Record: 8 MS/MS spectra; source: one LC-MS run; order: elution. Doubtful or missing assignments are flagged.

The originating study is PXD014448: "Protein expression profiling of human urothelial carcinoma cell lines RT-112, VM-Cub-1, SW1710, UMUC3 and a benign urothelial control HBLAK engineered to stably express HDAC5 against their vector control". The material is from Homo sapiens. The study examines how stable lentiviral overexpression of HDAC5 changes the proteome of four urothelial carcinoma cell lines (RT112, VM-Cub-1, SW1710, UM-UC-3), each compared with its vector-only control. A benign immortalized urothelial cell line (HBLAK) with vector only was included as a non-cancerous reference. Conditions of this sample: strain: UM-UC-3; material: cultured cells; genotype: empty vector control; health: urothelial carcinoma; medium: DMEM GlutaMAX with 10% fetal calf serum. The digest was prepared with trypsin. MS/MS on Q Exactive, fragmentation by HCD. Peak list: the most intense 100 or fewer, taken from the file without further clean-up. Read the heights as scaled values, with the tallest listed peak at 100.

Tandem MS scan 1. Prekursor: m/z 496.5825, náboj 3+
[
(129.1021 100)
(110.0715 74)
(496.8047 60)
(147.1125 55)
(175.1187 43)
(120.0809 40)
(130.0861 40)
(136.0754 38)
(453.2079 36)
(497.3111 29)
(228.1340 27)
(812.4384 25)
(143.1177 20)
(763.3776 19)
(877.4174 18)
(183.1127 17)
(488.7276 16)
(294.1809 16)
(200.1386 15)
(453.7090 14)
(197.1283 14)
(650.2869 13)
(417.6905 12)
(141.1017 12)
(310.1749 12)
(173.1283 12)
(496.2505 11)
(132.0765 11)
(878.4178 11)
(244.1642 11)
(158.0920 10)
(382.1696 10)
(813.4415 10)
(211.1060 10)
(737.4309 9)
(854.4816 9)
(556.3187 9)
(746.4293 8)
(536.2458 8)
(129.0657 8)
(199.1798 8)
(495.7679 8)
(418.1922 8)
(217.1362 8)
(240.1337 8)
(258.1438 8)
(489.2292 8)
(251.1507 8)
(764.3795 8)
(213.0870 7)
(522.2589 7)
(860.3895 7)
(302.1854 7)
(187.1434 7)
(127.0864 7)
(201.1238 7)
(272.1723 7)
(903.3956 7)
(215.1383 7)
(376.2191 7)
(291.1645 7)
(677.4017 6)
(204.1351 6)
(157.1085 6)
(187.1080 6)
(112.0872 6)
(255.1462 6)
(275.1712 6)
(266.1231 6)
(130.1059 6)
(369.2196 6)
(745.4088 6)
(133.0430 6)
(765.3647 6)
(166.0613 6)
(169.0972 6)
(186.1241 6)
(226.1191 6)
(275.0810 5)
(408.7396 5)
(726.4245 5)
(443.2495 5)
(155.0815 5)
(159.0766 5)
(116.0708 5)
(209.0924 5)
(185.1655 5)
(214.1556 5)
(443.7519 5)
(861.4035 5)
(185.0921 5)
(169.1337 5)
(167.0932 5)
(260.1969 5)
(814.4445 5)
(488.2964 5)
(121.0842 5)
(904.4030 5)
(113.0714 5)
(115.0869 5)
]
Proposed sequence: AQAEPINLDSC[Carbamidomethyl]LR with an M+1 precursor
Certainty: 0.80
Precursor neutral mass: 1486.726 Da (M+1 peak)
What each peak is: y1 175.1187, y5 650.2869, y6 763.3776, y7 877.4174, y1-H2O 157.1085, y1-NH3 158.0920, y7-NH3 860.3895, b4-H2O 382.1696, parent+++ 496.2505, immonium R-NH3 112.0872, immonium C(cam) 133.0430, y6 isotope 764.3795, y7 isotope 878.4178

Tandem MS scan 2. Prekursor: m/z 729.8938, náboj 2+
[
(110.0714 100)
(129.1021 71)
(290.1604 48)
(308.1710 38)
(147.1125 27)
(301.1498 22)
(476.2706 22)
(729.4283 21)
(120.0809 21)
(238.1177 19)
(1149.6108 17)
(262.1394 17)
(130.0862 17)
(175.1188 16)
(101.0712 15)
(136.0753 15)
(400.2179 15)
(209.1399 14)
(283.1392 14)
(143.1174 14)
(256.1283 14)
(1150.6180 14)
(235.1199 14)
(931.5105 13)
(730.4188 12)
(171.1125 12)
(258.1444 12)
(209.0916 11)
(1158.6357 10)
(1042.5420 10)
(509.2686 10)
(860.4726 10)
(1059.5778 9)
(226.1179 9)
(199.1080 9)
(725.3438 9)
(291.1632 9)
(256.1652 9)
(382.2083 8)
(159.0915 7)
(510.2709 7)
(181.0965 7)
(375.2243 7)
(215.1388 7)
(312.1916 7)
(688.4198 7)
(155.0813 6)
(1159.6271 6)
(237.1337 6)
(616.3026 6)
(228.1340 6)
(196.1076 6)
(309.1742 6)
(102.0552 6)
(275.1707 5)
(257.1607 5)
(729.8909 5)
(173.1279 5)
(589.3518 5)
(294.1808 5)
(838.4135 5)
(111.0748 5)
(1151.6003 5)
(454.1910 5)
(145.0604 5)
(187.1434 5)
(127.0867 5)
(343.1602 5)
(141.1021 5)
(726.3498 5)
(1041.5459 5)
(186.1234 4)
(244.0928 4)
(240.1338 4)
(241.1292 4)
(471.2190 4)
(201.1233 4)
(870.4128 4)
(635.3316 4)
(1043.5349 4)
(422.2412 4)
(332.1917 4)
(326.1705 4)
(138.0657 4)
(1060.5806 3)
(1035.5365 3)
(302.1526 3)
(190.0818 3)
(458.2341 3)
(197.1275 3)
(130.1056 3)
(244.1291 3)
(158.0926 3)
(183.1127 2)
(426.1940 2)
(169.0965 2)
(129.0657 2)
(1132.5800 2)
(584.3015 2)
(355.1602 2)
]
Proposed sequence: [Carbamidomethyl]-DKVQAGDVITIDK
Certainty: 0.60
Lower-ranked matches: DK[Carbamidomethyl]VQAGDVITIDK (prob. 0.10)
Precursor neutral mass: 1457.773 Da
What each peak is (top candidate): y1 147.1125, y2 262.1394, y3 375.2243, y4 476.2706, y5 589.3518, y6 688.4198, y8 860.4726, y9 931.5105, y10 1059.5778, y11 1158.6357, b2 301.1498, b3 400.2179, y1-H2O 129.1021, y1-NH3 130.0862, y2-H2O 244.1291, y10-H2O 1041.5459, y10-NH3 1042.5420, b2-H2O 283.1392, b3-H2O 382.2083, a1 145.0604, parent++ 729.8909, AGD internal 244.0928, AGDV internal 343.1602, immonium Q 101.0712, y1-H2O isotope 130.1056, b2 isotope 302.1526, y10 isotope 1060.5806

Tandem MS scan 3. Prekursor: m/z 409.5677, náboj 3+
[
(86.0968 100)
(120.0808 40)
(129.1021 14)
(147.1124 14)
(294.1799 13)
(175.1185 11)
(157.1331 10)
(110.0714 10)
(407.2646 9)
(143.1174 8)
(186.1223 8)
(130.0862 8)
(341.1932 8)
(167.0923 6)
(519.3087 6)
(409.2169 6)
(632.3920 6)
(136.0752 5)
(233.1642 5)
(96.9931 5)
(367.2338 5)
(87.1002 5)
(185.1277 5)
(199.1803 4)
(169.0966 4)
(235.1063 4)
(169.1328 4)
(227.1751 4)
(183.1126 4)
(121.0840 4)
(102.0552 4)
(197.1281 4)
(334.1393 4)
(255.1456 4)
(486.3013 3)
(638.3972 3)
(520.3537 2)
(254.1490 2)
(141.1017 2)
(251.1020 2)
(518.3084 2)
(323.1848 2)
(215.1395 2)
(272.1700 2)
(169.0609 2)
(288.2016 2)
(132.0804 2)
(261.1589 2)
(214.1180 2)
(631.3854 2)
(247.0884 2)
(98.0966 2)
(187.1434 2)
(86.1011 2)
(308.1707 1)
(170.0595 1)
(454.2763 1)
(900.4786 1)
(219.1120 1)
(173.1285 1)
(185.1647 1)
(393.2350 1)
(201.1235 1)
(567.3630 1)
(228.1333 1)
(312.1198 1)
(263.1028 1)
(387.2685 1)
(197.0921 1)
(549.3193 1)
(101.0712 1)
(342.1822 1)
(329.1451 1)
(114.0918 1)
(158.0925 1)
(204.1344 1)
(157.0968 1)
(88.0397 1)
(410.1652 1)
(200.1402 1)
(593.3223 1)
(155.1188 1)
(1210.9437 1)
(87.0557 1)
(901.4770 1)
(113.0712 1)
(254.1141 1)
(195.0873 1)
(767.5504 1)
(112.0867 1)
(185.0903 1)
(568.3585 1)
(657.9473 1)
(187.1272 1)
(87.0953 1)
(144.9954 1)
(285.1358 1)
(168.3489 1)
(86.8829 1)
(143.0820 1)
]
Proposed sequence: LNVDFALIH[Carbamidomethyl]K
Certainty: 0.75
Precursor neutral mass: 1225.681 Da
What each peak is: y1 147.1124, y2 341.1932, y3 454.2763, y4 567.3630, y5 638.3972, y6++ 393.2350, y7 900.4786, b2 228.1333, y1-H2O 129.1021, y1-NH3 130.0862, a2 200.1402, AL-CO internal 157.1331, AL internal 185.1277, NV-CO internal 186.1223, LI-CO internal 199.1803, NV internal 214.1180, FA internal 219.1120, LI internal 227.1751, DF-CO internal 235.1063, DF internal 263.1028, IH[Carbamidomethyl] internal 308.1707, NVD internal 329.1451, DFA internal 334.1393, immonium L/I 86.0968, immonium N 87.0557, immonium D 88.0397, immonium H 110.0714, immonium F 120.0808, immonium F isotope 121.0840, NV-CO internal isotope 187.1272, y7 isotope 901.4770

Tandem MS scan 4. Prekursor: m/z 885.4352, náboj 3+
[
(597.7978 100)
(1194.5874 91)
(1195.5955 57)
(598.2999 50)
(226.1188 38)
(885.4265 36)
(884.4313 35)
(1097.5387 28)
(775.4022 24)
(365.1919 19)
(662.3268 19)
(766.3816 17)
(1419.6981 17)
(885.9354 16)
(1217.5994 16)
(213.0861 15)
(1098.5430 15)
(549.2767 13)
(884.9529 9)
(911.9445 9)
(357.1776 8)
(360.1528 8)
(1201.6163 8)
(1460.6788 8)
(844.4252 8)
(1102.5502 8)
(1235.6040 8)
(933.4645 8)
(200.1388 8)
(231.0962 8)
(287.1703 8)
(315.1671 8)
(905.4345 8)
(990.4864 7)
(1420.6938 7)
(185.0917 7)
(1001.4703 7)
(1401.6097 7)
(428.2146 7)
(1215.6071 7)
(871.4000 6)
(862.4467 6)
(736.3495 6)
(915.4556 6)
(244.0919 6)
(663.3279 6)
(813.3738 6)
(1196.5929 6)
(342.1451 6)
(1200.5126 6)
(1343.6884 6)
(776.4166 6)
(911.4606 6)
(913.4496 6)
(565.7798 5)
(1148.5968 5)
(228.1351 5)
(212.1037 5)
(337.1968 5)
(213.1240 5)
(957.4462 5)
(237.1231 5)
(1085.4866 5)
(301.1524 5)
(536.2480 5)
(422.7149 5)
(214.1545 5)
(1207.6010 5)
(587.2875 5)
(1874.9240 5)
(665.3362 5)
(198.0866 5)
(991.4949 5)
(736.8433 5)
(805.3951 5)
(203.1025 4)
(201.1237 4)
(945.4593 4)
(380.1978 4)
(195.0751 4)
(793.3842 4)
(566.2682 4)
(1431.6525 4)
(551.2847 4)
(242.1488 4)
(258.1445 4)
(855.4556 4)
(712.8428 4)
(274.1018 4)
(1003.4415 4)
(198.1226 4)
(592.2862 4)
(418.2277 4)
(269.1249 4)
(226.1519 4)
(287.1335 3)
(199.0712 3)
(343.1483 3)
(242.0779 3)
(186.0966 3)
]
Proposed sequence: [Carbamidomethyl]-LGHPEALSAGTGSPQPPSFTYAQQR
Certainty: 0.60
Lower-ranked matches: LGH[Carbamidomethyl]PEALSAGTGSPQPPSFTYAQQR (prob. 0.10)
Precursor neutral mass: 2653.284 Da
What each peak is (top candidate): y5 665.3362, y6 766.3816, y7 913.4496, y9 1097.5387, y9++ 549.2767, y10 1194.5874, y10++ 597.7978, y12 1419.6981, b2 228.1351, b3 365.1919, b6 662.3268, b7 775.4022, b8 862.4467, b9 933.4645, b10 990.4864, b13 1235.6040, b8-H2O 844.4252, b8-H2O++ 422.7149, b9-H2O 915.4556, b12-H2O++ 565.7798, b13-H2O 1217.5994, a2 200.1388, a3 337.1968, a13 1207.6010, SP internal 185.0917, PQ-CO internal 198.1226, LS internal 201.1237, PQ internal 226.1188, AGTG internal 287.1335, y10++ isotope 598.2999, b6 isotope 663.3279, b10 isotope 991.4949, y9 isotope 1098.5430, y10 isotope 1195.5955, y10 2nd isotope 1196.5929, y12 isotope 1420.6938

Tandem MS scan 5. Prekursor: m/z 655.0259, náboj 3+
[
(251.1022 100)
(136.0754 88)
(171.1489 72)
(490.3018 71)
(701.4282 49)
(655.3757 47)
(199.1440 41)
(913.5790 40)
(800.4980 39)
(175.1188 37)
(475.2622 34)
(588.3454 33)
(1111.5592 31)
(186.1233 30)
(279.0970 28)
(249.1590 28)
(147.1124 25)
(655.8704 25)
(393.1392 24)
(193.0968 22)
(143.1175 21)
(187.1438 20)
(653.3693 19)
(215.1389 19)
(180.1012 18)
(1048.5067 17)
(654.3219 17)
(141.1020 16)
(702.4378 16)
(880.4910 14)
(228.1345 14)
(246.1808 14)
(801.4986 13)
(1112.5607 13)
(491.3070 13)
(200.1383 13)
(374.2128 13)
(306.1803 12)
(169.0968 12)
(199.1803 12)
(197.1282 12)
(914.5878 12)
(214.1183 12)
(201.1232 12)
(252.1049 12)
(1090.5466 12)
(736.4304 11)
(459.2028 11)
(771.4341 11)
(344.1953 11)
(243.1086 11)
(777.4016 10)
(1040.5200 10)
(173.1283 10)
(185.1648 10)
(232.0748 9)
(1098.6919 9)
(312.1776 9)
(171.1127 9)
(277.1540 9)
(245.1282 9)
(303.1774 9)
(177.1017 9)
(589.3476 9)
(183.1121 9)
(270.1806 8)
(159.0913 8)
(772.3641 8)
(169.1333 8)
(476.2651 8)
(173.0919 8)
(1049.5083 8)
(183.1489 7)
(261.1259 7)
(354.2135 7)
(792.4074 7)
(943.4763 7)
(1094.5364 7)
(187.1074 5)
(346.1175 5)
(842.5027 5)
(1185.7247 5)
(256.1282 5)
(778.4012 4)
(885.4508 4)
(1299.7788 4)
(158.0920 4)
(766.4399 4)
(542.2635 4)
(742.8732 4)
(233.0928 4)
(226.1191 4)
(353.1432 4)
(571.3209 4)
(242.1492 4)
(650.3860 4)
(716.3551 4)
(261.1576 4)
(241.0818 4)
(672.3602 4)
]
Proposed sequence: DYNVTANSK[Carbamidomethyl]LVIITAGAR
Certainty: 0.90
Error: +1.2 ppm | Matched intensity: 37% | Backbone bonds with an ion: 14 of 17 | Precursor neutral mass: 1962.056 Da
What each peak is: y1 175.1188, y3 303.1774, y4 374.2128, y5 475.2622, y6 588.3454, y7 701.4282, y8 800.4980, y9 913.5790, y10 1098.6919, y11 1185.7247, y12 1299.7788, y12++ 650.3860, y14++ 736.4304, b2 279.0970, b3 393.1392, y1-NH3 158.0920, y6-NH3 571.3209, a2 251.1022, immonium Y 136.0754, a2 isotope 252.1049, y5 isotope 476.2651, y6 isotope 589.3476, y7 isotope 702.4378, y8 isotope 801.4986, y9 isotope 914.5878

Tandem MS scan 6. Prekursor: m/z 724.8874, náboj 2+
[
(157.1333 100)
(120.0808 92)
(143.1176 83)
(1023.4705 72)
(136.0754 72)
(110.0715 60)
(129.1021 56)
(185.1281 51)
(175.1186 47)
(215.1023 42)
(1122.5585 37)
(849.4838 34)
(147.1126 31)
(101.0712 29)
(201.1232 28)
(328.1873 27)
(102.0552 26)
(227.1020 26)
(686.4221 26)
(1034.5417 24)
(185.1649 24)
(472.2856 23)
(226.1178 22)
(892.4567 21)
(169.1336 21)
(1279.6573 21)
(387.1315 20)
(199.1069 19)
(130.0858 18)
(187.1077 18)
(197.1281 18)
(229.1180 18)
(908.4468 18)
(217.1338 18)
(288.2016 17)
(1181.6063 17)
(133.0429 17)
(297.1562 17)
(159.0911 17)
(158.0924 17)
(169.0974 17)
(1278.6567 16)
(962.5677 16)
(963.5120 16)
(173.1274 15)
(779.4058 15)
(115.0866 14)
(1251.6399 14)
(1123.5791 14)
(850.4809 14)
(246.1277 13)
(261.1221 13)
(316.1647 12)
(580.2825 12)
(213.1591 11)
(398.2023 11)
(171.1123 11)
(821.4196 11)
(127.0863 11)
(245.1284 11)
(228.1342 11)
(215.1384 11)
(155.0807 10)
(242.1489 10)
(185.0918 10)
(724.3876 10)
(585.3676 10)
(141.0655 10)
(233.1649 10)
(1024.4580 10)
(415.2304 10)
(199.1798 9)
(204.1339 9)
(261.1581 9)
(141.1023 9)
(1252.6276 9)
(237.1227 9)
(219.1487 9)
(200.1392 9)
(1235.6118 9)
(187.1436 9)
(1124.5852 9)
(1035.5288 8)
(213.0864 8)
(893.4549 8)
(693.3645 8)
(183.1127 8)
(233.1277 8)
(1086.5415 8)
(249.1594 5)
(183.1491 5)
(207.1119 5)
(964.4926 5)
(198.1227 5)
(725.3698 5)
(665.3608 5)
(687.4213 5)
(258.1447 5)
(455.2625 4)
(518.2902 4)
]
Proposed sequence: [Carbamidomethyl]-LPFAAAQIGNSFR
Certainty: 0.75
Precursor neutral mass: 1447.760 Da
What each peak is: y1 175.1186, y5 580.2825, y6 693.3645, y7 821.4196, y8 892.4567, y9 963.5120, y10 1034.5417, y11 1181.6063, y12 1278.6567, b1 171.1123, b3 415.2304, y1-NH3 158.0924, a1 143.1176, PFA internal 316.1647, immonium Q 101.0712, immonium F 120.0808, y8 isotope 893.4549, y12 isotope 1279.6573

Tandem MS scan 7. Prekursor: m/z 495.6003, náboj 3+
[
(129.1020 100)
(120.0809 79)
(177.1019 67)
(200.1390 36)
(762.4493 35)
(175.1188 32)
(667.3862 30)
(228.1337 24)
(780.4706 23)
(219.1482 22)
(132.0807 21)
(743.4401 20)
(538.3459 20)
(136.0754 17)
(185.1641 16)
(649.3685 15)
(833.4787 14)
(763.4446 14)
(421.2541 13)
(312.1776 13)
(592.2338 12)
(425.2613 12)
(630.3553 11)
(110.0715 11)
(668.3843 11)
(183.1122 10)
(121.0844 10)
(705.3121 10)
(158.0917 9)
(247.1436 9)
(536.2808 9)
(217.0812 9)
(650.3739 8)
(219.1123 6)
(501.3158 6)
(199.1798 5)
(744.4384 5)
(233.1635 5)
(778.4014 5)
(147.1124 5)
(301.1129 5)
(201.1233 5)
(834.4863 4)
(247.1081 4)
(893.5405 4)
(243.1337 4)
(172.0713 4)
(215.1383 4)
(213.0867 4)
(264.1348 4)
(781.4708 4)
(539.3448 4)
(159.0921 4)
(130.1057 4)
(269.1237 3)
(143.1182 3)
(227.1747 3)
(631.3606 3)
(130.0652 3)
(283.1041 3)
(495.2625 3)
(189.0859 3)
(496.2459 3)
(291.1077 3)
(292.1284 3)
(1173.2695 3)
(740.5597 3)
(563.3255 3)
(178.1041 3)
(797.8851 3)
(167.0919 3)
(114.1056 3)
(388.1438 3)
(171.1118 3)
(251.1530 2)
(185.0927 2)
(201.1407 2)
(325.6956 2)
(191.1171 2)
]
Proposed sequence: [Carbamidomethyl]-FSEGNILELLHR
Certainty: 0.75
Precursor neutral mass: 1483.779 Da
What each peak is: y1 175.1188, y2 312.1776, y3 425.2613, y4 538.3459, y5 667.3862, y6 780.4706, b2 292.1284, b5 592.2338, b6 705.3121, y1-NH3 158.0917, a1 177.1019, a2 264.1348, GN internal 172.0713, SE-CO internal 189.0859, IL-CO internal 199.1798, NI-CO internal 200.1390, LE-CO internal 215.1383, SE internal 217.0812, IL internal 227.1747, NI internal 228.1337, LE internal 243.1337, EGN-H2O internal 283.1041, EGN internal 301.1129, SEGN internal 388.1438, immonium H 110.0715, immonium F 120.0809, immonium F isotope 121.0844, a1 isotope 178.1041, NI-CO internal isotope 201.1407, y4 isotope 539.3448, y5 isotope 668.3843, y6 isotope 781.4708

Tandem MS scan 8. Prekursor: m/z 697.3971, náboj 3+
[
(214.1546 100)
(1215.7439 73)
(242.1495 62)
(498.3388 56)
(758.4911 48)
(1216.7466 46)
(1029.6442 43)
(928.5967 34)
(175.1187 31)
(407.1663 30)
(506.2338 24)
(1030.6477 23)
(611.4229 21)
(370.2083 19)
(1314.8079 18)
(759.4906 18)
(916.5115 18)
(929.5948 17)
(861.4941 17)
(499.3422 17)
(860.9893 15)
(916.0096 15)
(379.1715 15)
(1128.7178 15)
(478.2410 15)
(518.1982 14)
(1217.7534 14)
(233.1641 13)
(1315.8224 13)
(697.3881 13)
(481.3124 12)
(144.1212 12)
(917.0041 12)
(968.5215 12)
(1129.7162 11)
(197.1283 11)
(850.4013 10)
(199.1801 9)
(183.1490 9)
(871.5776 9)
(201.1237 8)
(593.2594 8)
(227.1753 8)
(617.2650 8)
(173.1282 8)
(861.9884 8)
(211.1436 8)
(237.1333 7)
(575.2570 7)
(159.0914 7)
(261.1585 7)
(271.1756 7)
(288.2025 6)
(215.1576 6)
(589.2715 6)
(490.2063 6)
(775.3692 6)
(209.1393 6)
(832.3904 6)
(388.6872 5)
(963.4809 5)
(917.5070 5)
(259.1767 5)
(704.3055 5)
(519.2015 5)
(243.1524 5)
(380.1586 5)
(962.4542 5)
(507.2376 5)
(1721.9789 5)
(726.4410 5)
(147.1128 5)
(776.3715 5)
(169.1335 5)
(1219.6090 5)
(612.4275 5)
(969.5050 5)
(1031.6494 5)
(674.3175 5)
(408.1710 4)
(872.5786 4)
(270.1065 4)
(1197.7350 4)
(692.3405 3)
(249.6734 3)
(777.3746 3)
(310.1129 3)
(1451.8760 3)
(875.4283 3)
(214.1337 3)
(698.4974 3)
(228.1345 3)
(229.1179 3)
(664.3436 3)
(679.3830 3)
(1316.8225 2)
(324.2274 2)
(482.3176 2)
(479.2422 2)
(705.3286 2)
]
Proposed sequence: [Carbamidomethyl]-IAQPGDHVSVTGIFLPILR
Certainty: 0.75
Precursor neutral mass: 2089.169 Da
What each peak is: y1 175.1187, y2 288.2025, y4 498.3388, y4++ 249.6734, y5 611.4229, y6 758.4911, y7 871.5776, y8 928.5967, y9 1029.6442, y10 1128.7178, y11 1215.7439, y12 1314.8079, y13 1451.8760, y13++ 726.4410, y16++ 860.9893, b2 242.1495, b3 370.2083, b7++ 388.6872, b8 875.4283, b12 1219.6090, y2-NH3 271.1756, y4-NH3 481.3124, y11-H2O 1197.7350, y17-H2O++ 916.0096, a2 214.1546, VT-CO internal 173.1282, LP-CO internal 183.1490, IL-CO internal 199.1801, VT internal 201.1237, HV-CO internal 209.1393, LP internal 211.1436, IL internal 227.1753, IF-CO internal 233.1641, HV internal 237.1333, IF internal 261.1585, PGD internal 270.1065, GDH internal 310.1129, LPI internal 324.2274, PGDH internal 407.1663, PGDHV internal 506.2338, a2 isotope 215.1576, b2 isotope 243.1524, PGDH internal isotope 408.1710, y4-NH3 isotope 482.3176, y4 isotope 499.3422, PGDHV internal isotope 507.2376, y5 isotope 612.4275, y6 isotope 759.4906, y16++ isotope 861.4941, y16++ 2nd isotope 861.9884, y7 isotope 872.5786, y17-H2O++ isotope 916.5115, y8 isotope 929.5948, y9 isotope 1030.6477, y9 2nd isotope 1031.6494, y10 isotope 1129.7162, y11 isotope 1216.7466, y11 2nd isotope 1217.7534, y12 isotope 1315.8224, y12 2nd isotope 1316.8225